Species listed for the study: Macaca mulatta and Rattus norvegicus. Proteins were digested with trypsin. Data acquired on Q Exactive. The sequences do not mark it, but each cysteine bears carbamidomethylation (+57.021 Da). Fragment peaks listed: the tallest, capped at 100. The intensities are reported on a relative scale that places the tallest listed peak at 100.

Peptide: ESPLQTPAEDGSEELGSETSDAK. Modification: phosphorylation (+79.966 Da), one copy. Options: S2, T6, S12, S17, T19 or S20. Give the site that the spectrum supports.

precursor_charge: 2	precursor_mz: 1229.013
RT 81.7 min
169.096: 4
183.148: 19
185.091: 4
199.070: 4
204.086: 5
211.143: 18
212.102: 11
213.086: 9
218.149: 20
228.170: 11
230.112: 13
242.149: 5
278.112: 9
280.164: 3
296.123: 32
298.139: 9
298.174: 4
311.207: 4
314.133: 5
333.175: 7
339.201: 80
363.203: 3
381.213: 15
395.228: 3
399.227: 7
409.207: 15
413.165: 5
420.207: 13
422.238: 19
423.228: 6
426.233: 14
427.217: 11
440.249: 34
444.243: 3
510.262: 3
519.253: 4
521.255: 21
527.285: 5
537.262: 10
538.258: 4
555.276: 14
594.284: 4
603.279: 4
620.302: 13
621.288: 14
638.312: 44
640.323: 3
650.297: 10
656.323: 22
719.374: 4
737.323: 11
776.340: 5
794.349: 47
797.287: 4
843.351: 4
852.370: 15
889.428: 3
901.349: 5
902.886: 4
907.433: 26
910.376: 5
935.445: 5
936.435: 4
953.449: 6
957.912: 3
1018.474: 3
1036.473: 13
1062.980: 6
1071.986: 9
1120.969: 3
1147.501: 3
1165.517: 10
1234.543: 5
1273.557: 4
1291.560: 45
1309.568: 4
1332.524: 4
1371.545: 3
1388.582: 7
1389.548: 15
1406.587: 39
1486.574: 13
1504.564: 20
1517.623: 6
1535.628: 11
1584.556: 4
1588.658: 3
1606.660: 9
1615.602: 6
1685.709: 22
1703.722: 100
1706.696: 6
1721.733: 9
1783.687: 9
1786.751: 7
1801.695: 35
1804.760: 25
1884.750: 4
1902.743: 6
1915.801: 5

The site is S12, and the peptide is written ESPLQTPAEDGS[+79.9663]EELGSETSDAK. Fits S12, not S17: y8+ at 794.349, y9+ at 907.433 and y10+ at 1036.473. ion(s): b6+ at 656.323, y14+ at 1504.564 and y17+ at 1801.695 | fits: S12 | does not fit: T6. Supporting ion data: y5+ at 521.255, y8+ at 794.349 and y9+ at 907.433. Fit: S12, not T19.

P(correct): 0.99
Fragment assignments:
- PA internal, 169.096
- PL-CO internal, 183.148
- SP internal, 185.091
- b2-H2O+, 199.070
- PL internal, 211.143
- QT-H2O internal, 212.102
- y2+, 218.149
- QT internal, 230.112
- LQ internal, 242.149
- SPL-H2O internal, 280.164
- b3-H2O+, 296.123
- PAE internal, 298.139
- SPL internal, 298.174
- b3+, 314.133
- y3+, 333.175
- PLQ internal, 339.201
- b4-H2O+, 409.207
- PAED internal, 413.165
- y4+, 420.207
- SPLQ internal, 426.233
- b4+, 427.217
- PLQT internal, 440.249
- y5+, 521.255
- b5-H2O+, 537.262
- b5+, 555.276
- b6-H2O+, 638.312
- y6+, 650.297
- b6+, 656.323
- y7+, 737.323
- y8-H2O+, 776.340
- y8+, 794.349
- y17-H3PO4++, 852.370
- y9-H2O+, 889.428
- y17++, 901.349
- y18-H3PO4++, 902.886
- y9+, 907.433
- b9-H2O+, 935.445
- b9-NH3+, 936.435
- b9+, 953.449
- y10-H2O+, 1018.474
- y10+, 1036.473
- y21-H3PO4++, 1071.986
- y21++, 1120.969
- y11-H2O+, 1147.501
- y11+, 1165.517
- y12-H3PO4+, 1234.543
- y13-H3PO4+, 1291.560
- y12+, 1332.524
- y13+, 1389.548
- y14-H3PO4+, 1406.587
- y14+, 1504.564
- y15-H3PO4+, 1535.628
- y16-H3PO4+, 1606.660
- y15-H2O+, 1615.602
- y17-H3PO4+, 1703.722
- y17-H2O+, 1783.687
- y17+, 1801.695
- y18-H3PO4+, 1804.760
- y18+, 1902.743